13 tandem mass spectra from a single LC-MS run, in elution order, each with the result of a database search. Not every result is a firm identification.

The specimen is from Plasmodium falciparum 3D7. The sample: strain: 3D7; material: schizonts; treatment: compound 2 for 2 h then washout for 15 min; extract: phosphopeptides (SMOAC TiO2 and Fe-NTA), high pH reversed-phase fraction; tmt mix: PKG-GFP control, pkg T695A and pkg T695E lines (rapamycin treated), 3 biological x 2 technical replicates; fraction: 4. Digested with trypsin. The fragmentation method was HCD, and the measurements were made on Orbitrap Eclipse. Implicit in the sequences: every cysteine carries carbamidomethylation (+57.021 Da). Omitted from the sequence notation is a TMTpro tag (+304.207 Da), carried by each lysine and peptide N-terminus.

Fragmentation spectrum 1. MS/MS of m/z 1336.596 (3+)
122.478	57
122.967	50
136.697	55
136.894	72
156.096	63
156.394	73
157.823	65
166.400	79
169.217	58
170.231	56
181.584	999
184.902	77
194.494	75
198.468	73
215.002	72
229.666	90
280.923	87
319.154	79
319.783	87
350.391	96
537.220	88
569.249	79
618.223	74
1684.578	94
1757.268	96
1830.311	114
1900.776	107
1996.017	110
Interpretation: no confident match

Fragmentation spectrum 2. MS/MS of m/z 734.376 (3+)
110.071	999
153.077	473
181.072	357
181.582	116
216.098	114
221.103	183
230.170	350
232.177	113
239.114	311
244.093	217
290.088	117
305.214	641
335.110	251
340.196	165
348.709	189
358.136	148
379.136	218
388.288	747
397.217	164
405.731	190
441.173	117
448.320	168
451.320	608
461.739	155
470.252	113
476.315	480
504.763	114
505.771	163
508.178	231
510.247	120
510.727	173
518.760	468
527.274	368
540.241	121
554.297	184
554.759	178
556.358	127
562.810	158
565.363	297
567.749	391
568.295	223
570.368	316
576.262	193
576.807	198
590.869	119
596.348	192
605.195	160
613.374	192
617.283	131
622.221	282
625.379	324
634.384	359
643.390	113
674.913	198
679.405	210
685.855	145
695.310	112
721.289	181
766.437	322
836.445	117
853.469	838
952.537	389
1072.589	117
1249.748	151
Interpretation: no confident match

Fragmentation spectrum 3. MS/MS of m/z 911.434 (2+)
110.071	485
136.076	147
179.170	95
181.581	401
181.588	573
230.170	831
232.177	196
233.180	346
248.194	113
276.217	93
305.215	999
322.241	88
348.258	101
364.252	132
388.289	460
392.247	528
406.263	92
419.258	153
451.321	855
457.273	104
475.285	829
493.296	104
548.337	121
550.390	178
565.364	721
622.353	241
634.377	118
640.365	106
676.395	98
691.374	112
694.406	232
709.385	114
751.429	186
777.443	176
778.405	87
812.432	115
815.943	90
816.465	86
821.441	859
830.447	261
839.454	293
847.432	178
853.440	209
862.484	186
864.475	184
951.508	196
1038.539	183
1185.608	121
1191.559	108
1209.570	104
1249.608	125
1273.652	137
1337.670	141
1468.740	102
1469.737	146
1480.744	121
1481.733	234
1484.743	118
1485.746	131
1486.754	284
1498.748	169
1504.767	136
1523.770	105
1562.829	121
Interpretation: STFS[+79.9663]SSM[+15.9949]ENK [0.60] or STFSS[+79.9663]SM[+15.9949]ENK [0.25] or STFSSS[+79.9663]M[+15.9949]ENK [0.05]
The site of the modification is ambiguous.
Assignments (first sequence): y1 +K 451.321; y2 +N 565.364; y3 +E 694.406; b1 +S 392.247; b2 +T 493.296; b3 +F 640.365; y2-NH3 548.337; y3-H2O 676.395; y4-CH4SO 777.443; y5-CH4SO 864.475; y6-CH4SO 951.508; b2-H2O 475.285; b3-H2O 622.353; b4-H3PO4 709.385; a1 364.252; tag ion 305.215

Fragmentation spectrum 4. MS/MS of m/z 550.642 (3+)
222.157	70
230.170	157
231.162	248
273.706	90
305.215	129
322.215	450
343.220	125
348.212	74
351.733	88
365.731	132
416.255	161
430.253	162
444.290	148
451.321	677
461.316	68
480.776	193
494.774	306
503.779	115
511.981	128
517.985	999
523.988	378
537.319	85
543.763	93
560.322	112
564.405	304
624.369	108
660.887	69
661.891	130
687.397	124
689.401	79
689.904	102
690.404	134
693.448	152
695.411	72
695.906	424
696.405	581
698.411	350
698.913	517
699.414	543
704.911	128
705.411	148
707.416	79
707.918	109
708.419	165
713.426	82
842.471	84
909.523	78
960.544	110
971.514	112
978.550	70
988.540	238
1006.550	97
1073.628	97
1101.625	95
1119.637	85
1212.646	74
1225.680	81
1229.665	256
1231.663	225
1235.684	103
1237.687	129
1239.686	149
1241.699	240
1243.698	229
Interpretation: no peptide assigned

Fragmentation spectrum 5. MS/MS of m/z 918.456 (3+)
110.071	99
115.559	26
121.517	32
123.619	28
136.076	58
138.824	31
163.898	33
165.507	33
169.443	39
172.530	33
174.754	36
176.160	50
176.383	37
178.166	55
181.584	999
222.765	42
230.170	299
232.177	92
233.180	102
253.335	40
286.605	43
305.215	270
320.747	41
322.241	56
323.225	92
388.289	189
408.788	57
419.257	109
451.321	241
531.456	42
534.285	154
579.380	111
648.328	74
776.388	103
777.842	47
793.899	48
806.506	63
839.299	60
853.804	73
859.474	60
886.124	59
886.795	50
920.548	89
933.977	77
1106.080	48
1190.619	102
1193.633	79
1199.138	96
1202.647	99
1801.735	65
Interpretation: NDNQY[+79.9663]S[+79.9663]NKTNNIQK [0.45] or NDNQYS[+79.9663]NKT[+79.9663]NNIQK [0.35] or NDNQY[+79.9663]SNKT[+79.9663]NNIQK [0.15]
The site of the modification is ambiguous.
Assignments (first sequence): y1 +K 451.321; y2 +Q 579.380; y4 +NI 806.506; y5 +N 920.548; b1 +N 419.257; b2 +D 534.285; b3 +N 648.328; b4 +Q 776.388; imm(Y) 136.076; tag ion 305.215

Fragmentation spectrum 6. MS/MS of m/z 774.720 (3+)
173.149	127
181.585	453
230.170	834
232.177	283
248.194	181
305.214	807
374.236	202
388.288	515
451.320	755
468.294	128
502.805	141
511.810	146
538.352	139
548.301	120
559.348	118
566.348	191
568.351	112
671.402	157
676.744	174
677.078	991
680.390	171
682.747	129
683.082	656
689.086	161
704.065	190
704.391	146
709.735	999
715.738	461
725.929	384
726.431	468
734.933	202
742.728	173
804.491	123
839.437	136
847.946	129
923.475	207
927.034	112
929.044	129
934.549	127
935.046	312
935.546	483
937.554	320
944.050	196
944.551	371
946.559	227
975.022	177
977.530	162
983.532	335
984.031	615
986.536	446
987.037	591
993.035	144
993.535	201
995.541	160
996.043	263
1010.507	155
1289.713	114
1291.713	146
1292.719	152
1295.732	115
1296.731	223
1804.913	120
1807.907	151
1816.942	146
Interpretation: not identified

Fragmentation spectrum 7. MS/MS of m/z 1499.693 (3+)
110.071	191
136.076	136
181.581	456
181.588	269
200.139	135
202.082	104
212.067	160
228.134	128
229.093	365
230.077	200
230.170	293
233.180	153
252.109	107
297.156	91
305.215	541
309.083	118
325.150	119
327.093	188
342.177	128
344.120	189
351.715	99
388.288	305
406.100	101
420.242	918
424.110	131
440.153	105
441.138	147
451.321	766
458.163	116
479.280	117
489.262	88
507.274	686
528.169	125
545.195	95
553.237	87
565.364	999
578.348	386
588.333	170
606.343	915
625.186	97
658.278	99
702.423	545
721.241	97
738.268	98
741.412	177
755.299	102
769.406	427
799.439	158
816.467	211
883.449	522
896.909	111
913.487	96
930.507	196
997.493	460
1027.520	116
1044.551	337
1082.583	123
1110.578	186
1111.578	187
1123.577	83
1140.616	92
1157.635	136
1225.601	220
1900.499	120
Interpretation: DSVYNNLDSNDNNINSNDNNINNNDNNLNNNHNK selected as M+1 [0.90]
Theoretical neutral mass: 4495.0502 Da; Bonds covered: 15 of 33
Assignments: y1 +K 451.321; y2 +N 565.364; y3 +H 702.423; y3^2 351.715; y4 +N 816.467; y5 +N 930.507; y6 +N 1044.551; y7 +L 1157.635; b1 +D 420.242; b2 +S 507.274; b3 +V 606.343; b4 +Y 769.406; b5 +N 883.449; b6 +N 997.493; b7 +L 1110.578; b8 +D 1225.601; y4-NH3 799.439; y5-NH3 913.487; y6-NH3 1027.520; y7-NH3 1140.616; b2-H2O 489.262; b3-H2O 588.333; a2 479.280; a3 578.348; a4 741.412; a7 1082.583; internal-NL-CO 200.139; internal-SN 202.082; internal-NL 228.134; internal-NN 229.093; internal-ND 230.077; internal-NH 252.109; internal-NNL 342.177; internal-NDN 344.120; internal-NDNN 458.163; imm(H) 110.071; imm(Y) 136.076; tag ion 305.215; b7 M+1 1111.578

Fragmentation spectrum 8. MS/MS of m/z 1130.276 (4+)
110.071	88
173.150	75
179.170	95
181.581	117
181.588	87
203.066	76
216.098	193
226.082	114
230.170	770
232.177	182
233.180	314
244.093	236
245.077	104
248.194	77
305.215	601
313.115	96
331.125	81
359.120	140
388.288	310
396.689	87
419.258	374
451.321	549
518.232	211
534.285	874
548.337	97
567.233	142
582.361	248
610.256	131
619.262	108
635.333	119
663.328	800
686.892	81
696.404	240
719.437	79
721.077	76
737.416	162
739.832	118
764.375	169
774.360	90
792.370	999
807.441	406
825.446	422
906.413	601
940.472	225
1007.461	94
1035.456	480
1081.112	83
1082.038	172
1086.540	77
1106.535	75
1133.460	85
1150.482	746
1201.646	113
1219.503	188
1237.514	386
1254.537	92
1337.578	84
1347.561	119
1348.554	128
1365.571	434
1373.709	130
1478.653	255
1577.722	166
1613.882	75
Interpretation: DINM[+15.9949]Y[+79.9663]YPTQYKNSSDGSYNSSLSMQNENMK [0.25] or DINM[+15.9949]YY[+79.9663]PTQYKNSSDGSYNSSLSMQNENMK [0.10] or none of these [0.65]
The site of the modification is ambiguous.
Assignments (first sequence): y1 +K 451.321; y2 +M 582.361; y3 +N 696.404; y4 +E 825.446; y4-H2O 807.441; tag ion 305.215

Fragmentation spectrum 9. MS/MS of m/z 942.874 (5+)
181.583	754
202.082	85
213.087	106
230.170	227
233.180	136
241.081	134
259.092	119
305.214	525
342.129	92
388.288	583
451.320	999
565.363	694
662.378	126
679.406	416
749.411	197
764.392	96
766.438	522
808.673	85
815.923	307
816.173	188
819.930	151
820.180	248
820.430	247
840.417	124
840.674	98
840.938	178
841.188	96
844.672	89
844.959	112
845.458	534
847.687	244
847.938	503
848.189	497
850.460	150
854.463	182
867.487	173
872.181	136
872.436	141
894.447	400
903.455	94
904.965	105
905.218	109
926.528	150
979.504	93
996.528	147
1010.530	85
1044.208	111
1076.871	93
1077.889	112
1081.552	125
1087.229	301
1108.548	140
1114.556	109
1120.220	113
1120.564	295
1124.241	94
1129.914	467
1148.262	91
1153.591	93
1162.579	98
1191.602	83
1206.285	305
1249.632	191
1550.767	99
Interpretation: none found

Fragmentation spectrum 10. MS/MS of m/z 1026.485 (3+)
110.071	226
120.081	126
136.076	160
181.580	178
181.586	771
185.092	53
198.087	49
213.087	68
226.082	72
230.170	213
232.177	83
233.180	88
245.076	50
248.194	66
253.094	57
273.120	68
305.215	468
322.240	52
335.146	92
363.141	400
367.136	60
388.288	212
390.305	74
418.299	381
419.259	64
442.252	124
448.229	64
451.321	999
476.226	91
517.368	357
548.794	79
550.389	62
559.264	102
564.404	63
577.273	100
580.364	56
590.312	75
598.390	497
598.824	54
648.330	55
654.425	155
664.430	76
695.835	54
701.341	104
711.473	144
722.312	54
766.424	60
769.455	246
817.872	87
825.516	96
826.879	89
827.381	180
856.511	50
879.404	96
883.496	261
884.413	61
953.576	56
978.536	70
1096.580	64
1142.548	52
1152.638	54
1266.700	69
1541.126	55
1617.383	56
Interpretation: not identified

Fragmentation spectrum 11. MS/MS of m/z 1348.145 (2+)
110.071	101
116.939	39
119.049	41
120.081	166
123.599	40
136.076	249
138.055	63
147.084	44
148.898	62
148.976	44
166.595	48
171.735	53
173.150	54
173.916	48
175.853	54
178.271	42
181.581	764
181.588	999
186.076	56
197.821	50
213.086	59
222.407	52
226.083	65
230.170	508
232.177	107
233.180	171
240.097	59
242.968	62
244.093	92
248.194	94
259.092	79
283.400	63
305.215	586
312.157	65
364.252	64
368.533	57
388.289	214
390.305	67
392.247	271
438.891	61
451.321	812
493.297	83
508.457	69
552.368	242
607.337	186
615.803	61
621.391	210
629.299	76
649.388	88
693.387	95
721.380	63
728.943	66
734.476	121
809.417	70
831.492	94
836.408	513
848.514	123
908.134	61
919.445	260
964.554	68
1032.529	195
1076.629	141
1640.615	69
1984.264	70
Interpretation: STNNDM[+15.9949]LFYDLDNLS[+79.9663]TK [0.85] or none of these [0.15]
Theoretical neutral mass: 2694.2745 Da; Bonds covered: 7 of 16
Assignments: y1 +K 451.321; y2 +T 552.368; b1 +S 392.247; b2 +T 493.297; b3 +N 607.337; b4 +N 721.380; b5 +D 836.408; y3-H3PO4 621.391; y4-H3PO4 734.476; y5-H3PO4 848.514; y7-H3PO4 1076.629; b6-CH4SO 919.445; b7-CH4SO 1032.529; a1 364.252; a4 693.387; imm(F) 120.081; imm(Y) 136.076; tag ion 305.215

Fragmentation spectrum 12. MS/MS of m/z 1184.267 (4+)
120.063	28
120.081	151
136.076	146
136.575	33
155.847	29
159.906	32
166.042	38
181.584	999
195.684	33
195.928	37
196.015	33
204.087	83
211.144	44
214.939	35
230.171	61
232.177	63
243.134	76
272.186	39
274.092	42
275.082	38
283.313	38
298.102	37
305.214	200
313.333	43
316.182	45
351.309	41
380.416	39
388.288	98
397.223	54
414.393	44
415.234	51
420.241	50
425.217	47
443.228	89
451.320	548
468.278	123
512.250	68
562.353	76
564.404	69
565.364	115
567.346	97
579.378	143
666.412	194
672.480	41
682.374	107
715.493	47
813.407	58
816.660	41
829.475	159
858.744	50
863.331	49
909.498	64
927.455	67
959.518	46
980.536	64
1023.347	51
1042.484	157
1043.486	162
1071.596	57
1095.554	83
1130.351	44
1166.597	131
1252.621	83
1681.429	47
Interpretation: not identified

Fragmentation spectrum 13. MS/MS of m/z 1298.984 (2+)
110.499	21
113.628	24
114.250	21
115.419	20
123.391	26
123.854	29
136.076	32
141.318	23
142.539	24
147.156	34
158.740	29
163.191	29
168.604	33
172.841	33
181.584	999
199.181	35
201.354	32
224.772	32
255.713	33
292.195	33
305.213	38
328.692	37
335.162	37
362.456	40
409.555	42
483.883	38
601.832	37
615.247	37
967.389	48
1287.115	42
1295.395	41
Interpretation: unassigned